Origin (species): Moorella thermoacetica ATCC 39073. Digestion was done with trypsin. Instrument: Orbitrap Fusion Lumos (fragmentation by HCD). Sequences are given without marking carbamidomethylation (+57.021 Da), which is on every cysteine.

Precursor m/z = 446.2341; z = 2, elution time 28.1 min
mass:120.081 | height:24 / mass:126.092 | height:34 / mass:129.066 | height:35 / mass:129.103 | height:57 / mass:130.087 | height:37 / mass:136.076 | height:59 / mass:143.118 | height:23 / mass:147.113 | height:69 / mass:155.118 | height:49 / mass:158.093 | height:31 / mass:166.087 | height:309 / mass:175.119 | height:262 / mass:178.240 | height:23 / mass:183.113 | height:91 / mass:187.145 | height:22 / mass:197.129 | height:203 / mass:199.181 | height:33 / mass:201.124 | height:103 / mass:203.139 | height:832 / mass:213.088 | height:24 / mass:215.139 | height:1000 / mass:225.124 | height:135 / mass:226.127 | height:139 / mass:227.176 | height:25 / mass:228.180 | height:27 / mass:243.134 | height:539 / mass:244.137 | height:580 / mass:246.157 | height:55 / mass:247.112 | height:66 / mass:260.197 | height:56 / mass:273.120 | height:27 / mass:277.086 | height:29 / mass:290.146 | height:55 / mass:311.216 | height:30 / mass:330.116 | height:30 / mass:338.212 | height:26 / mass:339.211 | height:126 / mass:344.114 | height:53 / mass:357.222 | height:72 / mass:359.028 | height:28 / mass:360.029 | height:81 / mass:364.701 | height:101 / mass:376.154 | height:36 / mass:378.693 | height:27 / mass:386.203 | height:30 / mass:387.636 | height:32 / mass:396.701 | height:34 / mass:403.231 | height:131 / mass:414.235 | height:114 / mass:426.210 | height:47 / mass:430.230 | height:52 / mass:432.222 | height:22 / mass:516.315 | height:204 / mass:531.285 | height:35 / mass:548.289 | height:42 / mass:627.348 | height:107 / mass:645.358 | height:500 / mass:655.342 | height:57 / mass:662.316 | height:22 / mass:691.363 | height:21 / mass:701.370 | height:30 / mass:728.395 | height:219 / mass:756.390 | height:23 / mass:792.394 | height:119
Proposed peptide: VM[Oxidation]ELLDR
Posterior probability: 75%
Other candidates: VM[Oxidation]ELIDR (confidence 20%)
The I/L forms fit the peaks equally well.
Assigned peaks for the leading candidate:
y1	175.119
y2	290.146
y3	403.231
y4	516.315
y5	645.358
y6	792.394
y6^2+	396.701
b2	247.112
b3	376.154
y1-17	158.093
y2-17	273.120
y3-17	386.203
y5-18	627.348
y6-64	728.395
y6-64^2+	364.701
b2-64	183.113
precursor-64^2+	414.235